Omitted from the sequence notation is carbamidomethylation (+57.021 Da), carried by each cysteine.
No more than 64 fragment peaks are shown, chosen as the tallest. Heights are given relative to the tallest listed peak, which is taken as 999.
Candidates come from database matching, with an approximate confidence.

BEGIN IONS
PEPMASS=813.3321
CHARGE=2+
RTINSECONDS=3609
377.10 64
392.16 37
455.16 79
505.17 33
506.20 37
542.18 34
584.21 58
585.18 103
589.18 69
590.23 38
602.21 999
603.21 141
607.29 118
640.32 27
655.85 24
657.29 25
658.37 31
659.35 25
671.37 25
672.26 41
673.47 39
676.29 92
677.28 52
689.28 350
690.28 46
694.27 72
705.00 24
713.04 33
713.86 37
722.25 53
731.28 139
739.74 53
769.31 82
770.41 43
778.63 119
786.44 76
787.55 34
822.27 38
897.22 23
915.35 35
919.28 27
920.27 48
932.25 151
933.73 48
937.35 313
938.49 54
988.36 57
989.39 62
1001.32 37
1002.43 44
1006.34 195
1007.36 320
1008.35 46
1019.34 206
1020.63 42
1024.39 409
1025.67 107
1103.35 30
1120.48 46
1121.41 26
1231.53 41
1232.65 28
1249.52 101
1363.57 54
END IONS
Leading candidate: YLDNTSQDSPQNDE
Assignment confidence: 99%
Modifications: none
Bond coverage: 10 of 13
Protein's organism: Schizosaccharomyces pombe
Order not shown by the fragments: Y1-D3, D13-E14
Annotation: y5 = 602.21, b9 = 1024.39, y6 = 689.28, b9-17 = 1007.36, b8 = 937.35, y9 = 1019.34, b9-18 = 1006.34, y8 = 932.25, y5 isotope = 603.21, b5 = 607.29, y5-17 = 585.18, b11 = 1249.52, b6-18 = 676.29, b6 = 694.27, b5-18 = 589.18, y3 = 377.10, y5-18 = 584.21, b12 = 1363.57, b8 isotope = 938.49, b8-17 = 920.27, y10 = 1120.48, b9-17 isotope = 1008.35, y6 isotope = 690.28, y9-17 = 1002.43, y6-17 = 672.26, b11-18 = 1231.53, b7 = 822.27, y9-18 = 1001.32, b4 = 506.20, b3 = 392.16, y8-17 = 915.35, y4 = 505.17, b11-18 isotope = 1232.65, b8-18 = 919.28, b10 = 1121.41

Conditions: Species: Schizosaccharomyces pombe OY26. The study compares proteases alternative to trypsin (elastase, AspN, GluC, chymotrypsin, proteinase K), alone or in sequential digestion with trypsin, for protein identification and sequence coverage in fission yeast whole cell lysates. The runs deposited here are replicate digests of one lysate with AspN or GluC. Recorded for this sample: strain: oy26; material: whole cell lysate; extract: in-gel digest with GluC. The protease here was Glu-C. Instrument: LTQ Orbitrap Elite (fragmentation by CID). Fragments were measured at unit resolution, so match them within 0.5 m/z.